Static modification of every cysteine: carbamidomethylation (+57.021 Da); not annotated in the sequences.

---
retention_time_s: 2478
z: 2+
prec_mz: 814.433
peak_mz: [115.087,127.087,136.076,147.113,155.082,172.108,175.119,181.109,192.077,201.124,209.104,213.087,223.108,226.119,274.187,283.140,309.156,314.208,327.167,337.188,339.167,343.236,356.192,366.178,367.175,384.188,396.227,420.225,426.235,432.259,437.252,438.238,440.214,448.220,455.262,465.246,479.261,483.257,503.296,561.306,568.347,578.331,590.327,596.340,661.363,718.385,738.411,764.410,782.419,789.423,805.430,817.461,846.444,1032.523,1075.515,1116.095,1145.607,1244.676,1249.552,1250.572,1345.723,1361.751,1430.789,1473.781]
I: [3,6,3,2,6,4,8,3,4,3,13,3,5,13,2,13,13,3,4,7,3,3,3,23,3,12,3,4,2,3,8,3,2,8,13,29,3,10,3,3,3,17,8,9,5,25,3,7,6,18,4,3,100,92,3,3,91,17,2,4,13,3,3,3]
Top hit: GPQTVLWGAGASAGTVR
Certainty: 99%
PTMs: none
Molecular formula: C71H114N22O22
Calculated mass: 1626.8478 Da
Matched intensity: 84%
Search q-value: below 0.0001
From protein: Photorhabdus luminescens subsp. laumondii TTO1 complete genome segment 12/17 (plu3519, Q7N1F7)
Position in protein: 132-148
Organism: Photorhabdus laumondii
Precursor neutral mass: 1626.851 Da
Order taken from the database: G1-P2, G14-T15
Peaks accounted for:
846.44  y10
1032.52  y11
1145.61  y12
465.25  b5-18
718.39  y8
366.18  b4-18
789.42  y9
578.33  b6-18
1244.68  y13
283.14  b3
226.12  PQ internal
309.16  PQT-18 internal
455.26  a5
1345.72  y14
384.19  b4
483.26  b5
596.34  b6
175.12  y1
590.33  y6
764.41  b7-18
155.08  b2
127.09  a2
782.42  b7
661.36  y7
327.17  PQT internal
805.43  p-18(2+)
432.26  y4
568.35  a6
1473.78  y15
356.19  a4
503.30  y5
314.21  TVL internal
201.12  TV internal
367.18  b4-18+i
426.24  PQTV internal
274.19  y2

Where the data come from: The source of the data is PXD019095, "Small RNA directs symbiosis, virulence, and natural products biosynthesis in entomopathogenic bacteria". Sample source (organism): Photorhabdus laumondii. The sample was digested using trypsin. MS instrument: Q Exactive.